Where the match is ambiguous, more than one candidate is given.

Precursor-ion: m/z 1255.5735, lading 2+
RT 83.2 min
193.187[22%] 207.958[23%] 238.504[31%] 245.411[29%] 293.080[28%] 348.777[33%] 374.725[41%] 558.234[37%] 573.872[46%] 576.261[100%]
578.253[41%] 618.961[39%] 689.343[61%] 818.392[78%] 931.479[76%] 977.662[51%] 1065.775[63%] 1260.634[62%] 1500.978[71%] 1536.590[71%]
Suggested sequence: SQEDFNETEGLSELIELAQDDK
Match confidence: 60%
Close rivals: none of these (40%)
Neutral mass: 2509.132 Da
Identified fragments: 576.26 = y5; 689.34 = y6; 818.39 = y7; 931.48 = y8; 1260.63 = y11

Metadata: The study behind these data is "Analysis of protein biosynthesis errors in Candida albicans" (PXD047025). Sample origin: Candida albicans. Sample details: strain: T0; genotype: wild type; material: cells; medium: YPD; time: exponential phase (OD 1.0-1.5). The protease here was trypsin. For these measurements the instrument was Q Exactive.